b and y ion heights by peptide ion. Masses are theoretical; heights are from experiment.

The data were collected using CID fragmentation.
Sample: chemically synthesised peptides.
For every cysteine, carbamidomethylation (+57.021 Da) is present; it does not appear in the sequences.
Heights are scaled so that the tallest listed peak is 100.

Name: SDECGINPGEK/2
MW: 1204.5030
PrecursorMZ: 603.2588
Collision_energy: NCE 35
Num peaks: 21
203.07 6 b2
276.16 2 y2
329.18 2 y6(2+)
332.11 9 b3
333.18 3 y3
430.23 68 y4
437.71 5 y8(2+)
492.14 20 b4
502.23 30 y9(2+)
544.27 100 y5
549.16 9 b5
559.74 3 y10(2+)
657.36 12 y6
662.24 46 b6
714.38 54 y7
776.29 35 b7
873.34 1 b8
874.41 34 y8
930.36 2 b9
1003.45 7 y9
1059.40 8 b10

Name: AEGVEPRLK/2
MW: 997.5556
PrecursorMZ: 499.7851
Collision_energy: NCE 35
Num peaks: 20
147.11 1 y1
201.09 13 b2
257.18 1 y4(2+)
258.11 13 b3
260.20 2 y2
321.70 2 y5(2+)
357.18 9 b4
370.19 1 b7(2+)
371.23 4 y6(2+)
399.75 100 y7(2+)
416.30 2 y3
426.73 2 b8(2+)
464.27 19 y8(2+)
486.22 13 b5
513.35 66 y4
642.39 59 y5
739.37 2 b7
741.46 6 y6
798.48 45 y7
852.46 10 b8

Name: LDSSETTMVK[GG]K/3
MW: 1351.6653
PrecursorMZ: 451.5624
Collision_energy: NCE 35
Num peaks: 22
147.11 3 y1
229.12 31 b2
244.66 6 y3(2+)
310.18 21 y4(2+)
316.15 3 b3
360.71 20 y5(2+)
389.25 31 y2
403.18 1 b4
411.23 12 y6(2+)
475.75 5 y7(2+)
488.32 71 y3
519.27 10 y8(2+)
532.22 8 b5
562.78 100 y9(2+)
603.79 6 b10(2+)
619.36 53 y4
620.30 85 y10(2+)
633.27 5 b6
720.41 8 y5
734.32 14 b7
821.45 2 y6
865.36 6 b8

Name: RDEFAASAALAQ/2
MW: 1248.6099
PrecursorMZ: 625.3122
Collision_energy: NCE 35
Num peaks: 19
218.11 18 y2
331.20 10 y3
401.18 1 b3
402.23 10 y4
460.22 16 b9(2+)
473.27 9 y5
516.76 70 b10(2+)
548.25 3 b4
552.28 100 b11(2+)
560.30 15 y6
619.28 3 b5
690.32 19 b6
702.38 2 y8
777.35 14 b7
848.39 19 b8
849.45 7 y9
919.43 32 b9
1032.51 61 b10
1103.55 76 b11

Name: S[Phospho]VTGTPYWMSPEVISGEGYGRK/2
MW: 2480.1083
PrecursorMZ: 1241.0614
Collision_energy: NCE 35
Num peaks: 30
360.24 2 y3
523.30 2 y4
526.19 1 b5
580.32 17 y5
646.34 2 y12(2+)
709.36 3 y6
766.38 10 y7
848.41 6 y15(2+)
853.42 26 y8
929.94 1 y16(2+)
966.50 16 y9
978.47 100 y17(2+)
1028.99 14 y18(2+)
1057.50 37 y19(2+)
1065.57 12 y10
1103.43 4 b9
1108.03 13 y20(2+)
1157.56 35 y21(2+)
1168.01 9 b21(2+)
1190.46 2 b10
1194.61 17 y11
1291.66 44 y12
1378.70 38 y13
1416.55 1 b12
1509.74 19 y14
1628.71 1 b14
1695.82 16 y15
1858.88 2 y16
1901.80 1 b17
1955.93 10 y17

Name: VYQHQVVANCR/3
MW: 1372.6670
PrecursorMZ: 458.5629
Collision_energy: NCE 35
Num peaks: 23
225.10 1 y3(2+)
260.62 5 y4(2+)
263.14 22 b2
264.63 2 b4(2+)
310.15 12 y5(2+)
328.66 4 b5(2+)
335.15 3 y2
378.20 52 b6(2+)
391.20 2 b3
423.72 3 y7(2+)
427.73 52 b7(2+)
449.19 31 y3
492.25 10 y8(2+)
520.23 89 y4
528.26 2 b4
556.27 100 y9(2+)
619.30 47 y5
637.81 50 y10(2+)
656.32 4 b5
718.37 2 y6
755.38 24 b6
846.43 1 y7
854.45 4 b7

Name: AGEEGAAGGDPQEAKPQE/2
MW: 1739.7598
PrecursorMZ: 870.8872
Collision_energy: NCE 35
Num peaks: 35
258.11 2 b3
276.12 1 y2
373.17 46 y3
387.15 3 b4
444.17 3 b5
501.27 29 y4
515.21 9 b6
549.76 3 y10(2+)
572.30 16 y5
586.25 16 b7
613.79 1 y12(2+)
643.27 7 b8
677.82 3 y14(2+)
684.80 2 b15(2+)
700.29 5 b9
701.35 14 y6
733.33 2 b16(2+)
742.34 6 y15(2+)
797.36 23 b17(2+)
806.86 4 y16(2+)
815.32 61 b10
829.41 2 y7
835.37 2 y17(2+)
912.37 1 b11
926.46 100 y8
1040.43 14 b12
1041.48 19 y9
1098.51 22 y10
1155.53 73 y11
1169.47 20 b13
1226.56 40 y12
1240.51 38 b14
1297.60 11 y13
1354.62 11 y14
1368.60 68 b15

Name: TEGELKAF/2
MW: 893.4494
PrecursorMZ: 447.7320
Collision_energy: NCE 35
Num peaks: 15
166.09 17 y1
231.10 44 b2
237.12 5 y2
288.12 3 b3
329.67 1 b6(2+)
365.22 15 y3
397.21 2 y7(2+)
417.16 12 b4
478.30 17 y4
530.25 3 b5
607.34 3 y5
658.34 5 b6
664.37 100 y6
729.38 12 b7
793.41 1 y7